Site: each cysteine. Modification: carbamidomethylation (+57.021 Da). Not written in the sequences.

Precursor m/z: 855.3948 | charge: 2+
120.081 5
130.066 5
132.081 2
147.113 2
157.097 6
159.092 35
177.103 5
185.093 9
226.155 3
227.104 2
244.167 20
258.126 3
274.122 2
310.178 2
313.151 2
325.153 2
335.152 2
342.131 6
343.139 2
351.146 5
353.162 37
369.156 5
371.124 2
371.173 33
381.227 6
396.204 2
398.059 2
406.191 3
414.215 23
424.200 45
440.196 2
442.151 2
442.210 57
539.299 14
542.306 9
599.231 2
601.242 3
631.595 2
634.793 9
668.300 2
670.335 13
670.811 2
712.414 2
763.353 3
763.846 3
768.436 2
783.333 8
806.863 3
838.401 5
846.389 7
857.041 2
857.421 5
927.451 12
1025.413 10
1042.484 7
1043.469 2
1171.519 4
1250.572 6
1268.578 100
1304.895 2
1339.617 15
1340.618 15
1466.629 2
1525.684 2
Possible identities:
* PSWAPEDAWMGTHPK (0.99)
Elemental formula: C78H108N20O22S
Error: +4.8 ppm
Measured neutral mass: 1708.775 Da
Residues the ladder does not order: A8-W9, G11-T12
Peak assignments: 1268.578: y11 | 442.210: b4 | 424.200: b4-H2O | 353.162: b3-H2O | 159.092: imm(W) | 371.173: b3 | 414.215: a4 | 244.167: y2 | 1340.618: y12 iso1 | 1339.617: y12 | 539.299: y5 | 670.335: y6 | 927.451: y8 | 185.093: b2 | 634.793: y11++ | 783.333: b7 | 1042.484: y9 | 846.389: precursor-H2O++ | 381.227: y3 | 1250.572: y11-H2O | 342.131: internal-PED | 157.097: a2 | 838.401: y7-H2O | 1171.519: y10 | 226.155: y2-H2O | 763.353: y13++ | 258.126: internal-WA | 806.863: y14++ | 1466.629: b13 | 227.104: internal-PE | 668.300: b6 | 274.122: internal-SW | 1525.684: y13 | 147.113: y1

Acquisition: The sample originates from Homo sapiens. Fragmentation method: HCD.